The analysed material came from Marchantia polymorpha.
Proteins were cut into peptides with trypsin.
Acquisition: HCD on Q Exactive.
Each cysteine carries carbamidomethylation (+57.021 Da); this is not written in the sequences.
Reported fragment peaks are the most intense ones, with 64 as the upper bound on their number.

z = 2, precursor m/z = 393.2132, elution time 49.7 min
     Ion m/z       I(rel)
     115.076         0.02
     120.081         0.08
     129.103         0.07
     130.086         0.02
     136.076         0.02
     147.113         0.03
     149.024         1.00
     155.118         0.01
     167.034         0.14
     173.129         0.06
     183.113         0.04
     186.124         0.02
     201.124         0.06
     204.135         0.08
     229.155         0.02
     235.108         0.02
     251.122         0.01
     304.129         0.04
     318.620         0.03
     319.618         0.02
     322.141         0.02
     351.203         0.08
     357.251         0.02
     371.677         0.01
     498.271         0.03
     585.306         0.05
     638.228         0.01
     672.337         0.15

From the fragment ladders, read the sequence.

Precursor: m/z 393.2132; charge: 2+; neutral mass: 784.412 Da.

y series read C-terminus first; origin at water plus a proton (19.018):
y1 147.113: +128.095 = K
y2 204.135: +57.022 = G
y3 351.203: +147.068 = F
y4 498.271: +147.068 = F
y5 585.306: +87.035 = S
y6 672.337: +87.031 = S
End of the y ladder to MH+: 113.08 = L/I

Matched peptide: ISSFFGK. Calculated mass: 784.412 Da. Caveat: nothing in these steps tells L from I.

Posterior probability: 98%
What each peak is: {"147.113": "y1 +K", "204.135": "y2 +G", "351.203": "y3 +F", "498.271": "y4 +F", "585.306": "y5 +S", "672.337": "y6 +S", "201.124": "b2 +IS", "129.103": "y1-H2O", "130.086": "y1-NH3", "186.124": "y2-H2O", "183.113": "b2-H2O", "173.129": "a2", "304.129": "internal SSF-H2O", "322.141": "internal SSF", "120.081": "F immonium"}